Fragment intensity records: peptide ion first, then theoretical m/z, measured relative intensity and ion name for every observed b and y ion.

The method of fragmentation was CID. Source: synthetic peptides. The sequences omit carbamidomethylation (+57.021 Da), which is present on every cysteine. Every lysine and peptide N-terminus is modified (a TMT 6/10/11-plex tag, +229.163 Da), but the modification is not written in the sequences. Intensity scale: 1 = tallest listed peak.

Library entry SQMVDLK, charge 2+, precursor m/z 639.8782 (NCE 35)
317.202 = 0.06 (b1), 376.276 = 0.13 (y1), 417.751 = 0.02 (y5²⁺), 445.261 = 0.11 (b2), 489.360 = 1.00 (y2), 576.301 = 0.15 (b3), 604.387 = 0.16 (y3), 675.370 = 0.12 (b4), 703.455 = 0.12 (y4), 790.397 = 0.93 (b5),
834.496 = 0.11 (y5), 903.481 = 0.08 (b6), 962.554 = 0.05 (y6)

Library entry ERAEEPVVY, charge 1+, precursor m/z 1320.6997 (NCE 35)
515.314 = 0.10 (b2), 586.351 = 0.08 (b3), 715.394 = 0.43 (b4), 844.436 = 1.00 (b5), 941.489 = 0.01 (b6), 962.494 = 0.36 (y8), 1040.557 = 0.14 (b7), 1139.626 = 0.39 (b8)

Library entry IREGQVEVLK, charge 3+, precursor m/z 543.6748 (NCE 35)
188.642 = 0.01 (y1²⁺), 250.181 = 0.03 (b2²⁺), 294.718 = 0.01 (y3²⁺), 314.703 = 0.08 (b3²⁺), 343.254 = 0.11 (b1), 359.239 = 0.03 (y4²⁺), 376.276 = 0.58 (y1), 407.243 = 0.15 (b5²⁺), 408.773 = 0.08 (y5²⁺), 456.777 = 0.20 (b6²⁺),
489.360 = 0.59 (y2), 499.355 = 0.10 (b2), 501.313 = 0.11 (y7²⁺), 521.298 = 1.00 (b7²⁺), 570.832 = 0.31 (b8²⁺), 588.428 = 0.46 (y3), 627.374 = 0.24 (b9²⁺), 628.398 = 0.17 (b3), 685.419 = 0.07 (b4), 717.471 = 0.23 (y4),
813.478 = 0.04 (b5), 816.539 = 0.06 (y5), 912.546 = 0.06 (b6), 1001.619 = 0.01 (y7), 1041.589 = 0.07 (b7), 1140.657 = 0.04 (b8), 1253.741 = 0.01 (b9)

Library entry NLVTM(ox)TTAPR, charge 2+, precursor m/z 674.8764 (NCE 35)
272.172 = 0.24 (y2), 273.156 = 0.05 (y5²⁺), 343.209 = 0.19 (y3), 344.213 = 0.69 (b1), 444.257 = 0.21 (y4), 446.731 = 0.01 (y8²⁺), 457.297 = 0.87 (b2), 503.273 = 0.01 (y9²⁺), 545.304 = 0.17 (y5), 556.366 = 1.00 (b3),
657.413 = 0.45 (b4), 692.340 = 0.10 (y6), 793.387 = 0.59 (y7), 804.449 = 0.20 (b5), 892.456 = 0.75 (y8), 905.496 = 0.15 (b6), 1005.540 = 0.46 (y9), 1006.544 = 0.35 (b7), 1077.581 = 0.49 (b8), 1174.634 = 0.02 (b9)

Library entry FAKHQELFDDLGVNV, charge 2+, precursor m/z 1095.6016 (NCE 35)
501.303 = 0.01 (y5), 656.893 = 0.12 (b7²⁺), 730.427 = 0.09 (b8²⁺), 731.357 = 0.01 (y7), 787.940 = 0.64 (b9²⁺), 805.534 = 0.07 (b3), 845.454 = 1.00 (b10²⁺), 878.425 = 0.04 (y8), 901.996 = 0.39 (b11²⁺), 907.486 = 0.02 (y14²⁺),
930.506 = 0.77 (b12²⁺), 942.593 = 0.08 (b4), 980.041 = 0.62 (b13²⁺), 1037.062 = 0.63 (b14²⁺), 1070.651 = 0.05 (b5), 1199.694 = 0.08 (b6), 1312.778 = 0.05 (b7), 1385.670 = 0.02 (y12), 1459.846 = 0.04 (b8), 1574.873 = 0.06 (b9),
1689.900 = 0.03 (b10)

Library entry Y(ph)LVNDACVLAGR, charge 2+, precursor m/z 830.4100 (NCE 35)
303.178 = 0.04 (y3), 416.262 = 0.08 (y4), 473.200 = 0.17 (b1), 488.237 = 0.03 (y9²⁺), 515.330 = 0.13 (y5), 586.284 = 0.13 (b2), 594.314 = 0.01 (y11²⁺), 675.361 = 0.13 (y6), 685.352 = 0.20 (b3), 746.398 = 1.00 (y7),
799.395 = 0.56 (b4), 861.425 = 0.08 (y8), 914.422 = 0.93 (b5), 975.468 = 0.18 (y9), 985.459 = 0.12 (b6), 1074.536 = 0.14 (y10), 1145.490 = 0.07 (b7), 1187.620 = 0.14 (y11), 1244.558 = 0.08 (b8), 1357.642 = 0.06 (b9),
1428.680 = 0.04 (b10), 1485.701 = 0.06 (b11)

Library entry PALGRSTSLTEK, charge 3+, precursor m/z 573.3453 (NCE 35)
188.642 = 0.08 (y1²⁺), 362.737 = 0.38 (b5²⁺), 376.276 = 0.83 (y1), 398.260 = 0.29 (b2), 406.253 = 0.12 (b6²⁺), 456.777 = 0.12 (b7²⁺), 500.293 = 0.21 (b8²⁺), 505.318 = 0.54 (y2), 511.344 = 0.38 (b3), 556.835 = 0.17 (b9²⁺),
568.366 = 0.08 (b4), 604.346 = 0.21 (y9²⁺), 606.366 = 1.00 (y3), 607.359 = 0.42 (b10²⁺), 660.888 = 0.25 (y10²⁺), 671.880 = 0.50 (b11²⁺), 696.406 = 0.29 (y11²⁺), 719.450 = 0.33 (y4), 806.482 = 0.21 (y5), 907.530 = 0.17 (y6),
994.562 = 0.17 (y7)

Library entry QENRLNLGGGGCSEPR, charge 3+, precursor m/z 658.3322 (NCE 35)
272.172 = 0.26 (y2), 358.229 = 0.03 (b1), 379.211 = 0.02 (b4²⁺), 487.271 = 0.08 (b2), 488.246 = 0.03 (y4), 492.775 = 0.04 (b6²⁺), 549.317 = 0.02 (b7²⁺), 601.314 = 0.01 (b3), 606.338 = 0.01 (b9²⁺), 634.849 = 0.01 (b10²⁺),
663.360 = 0.01 (b11²⁺), 705.298 = 0.01 (y6), 743.375 = 0.15 (b12²⁺), 762.320 = 0.01 (y7), 786.891 = 0.12 (b13²⁺), 808.384 = 0.03 (y15²⁺), 819.341 = 0.03 (y8), 851.412 = 1.00 (b14²⁺), 876.363 = 0.08 (y9), 899.939 = 0.03 (b15²⁺),
989.447 = 0.02 (y10), 1103.490 = 0.01 (y11), 1216.574 = 0.02 (y12)

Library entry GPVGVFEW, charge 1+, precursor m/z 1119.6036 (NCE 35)
483.313 = 0.14 (b3), 540.334 = 0.29 (b4), 639.403 = 0.43 (b5), 786.471 = 0.37 (b6), 833.419 = 0.10 (y7), 915.514 = 1.00 (b7)